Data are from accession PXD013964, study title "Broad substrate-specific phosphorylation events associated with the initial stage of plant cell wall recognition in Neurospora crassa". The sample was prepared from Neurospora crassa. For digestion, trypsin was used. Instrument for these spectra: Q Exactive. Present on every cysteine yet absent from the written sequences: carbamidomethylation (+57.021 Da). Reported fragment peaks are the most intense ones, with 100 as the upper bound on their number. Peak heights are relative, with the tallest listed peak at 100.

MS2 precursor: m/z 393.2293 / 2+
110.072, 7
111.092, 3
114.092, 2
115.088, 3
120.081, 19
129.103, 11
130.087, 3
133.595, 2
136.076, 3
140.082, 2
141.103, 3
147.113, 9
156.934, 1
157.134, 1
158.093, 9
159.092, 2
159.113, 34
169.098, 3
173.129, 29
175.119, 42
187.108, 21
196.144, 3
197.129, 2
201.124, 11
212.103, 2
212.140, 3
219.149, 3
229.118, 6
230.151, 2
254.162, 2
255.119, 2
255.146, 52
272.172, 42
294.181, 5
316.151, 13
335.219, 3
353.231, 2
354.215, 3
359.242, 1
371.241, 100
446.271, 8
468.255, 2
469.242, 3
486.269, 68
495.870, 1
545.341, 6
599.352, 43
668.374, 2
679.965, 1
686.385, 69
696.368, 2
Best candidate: VSIDVPR [99%]
PTMs: none | Molecular formula: C34H60N10O11 | Precursor error: -0.3 ppm | Share of listed intensity explained: 83% | Bonds covered: 6 of 6 | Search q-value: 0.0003 | Protein's organism: Neurospora crassa | Precursor neutral mass: 784.444 Da | Residues the ladder does not order: none
Explained peaks: 175.119 (y1), 272.172 (y2), 371.241 (y3), 486.269 (y4), 599.352 (y5), 686.385 (y6), 187.108 (b2), 158.093 (y1-17), 254.162 (y2-18), 255.146 (y2-17), 353.231 (y3-18), 354.215 (y3-17), 468.255 (y4-18), 469.242 (y4-17), 668.374 (y6-18), 169.098 (b2-18), 159.113 (a2), 173.129 (int. SI-28), 197.129 (int. VP), 201.124 (int. SI), 229.118 (int. ID), 316.151 (int. SID)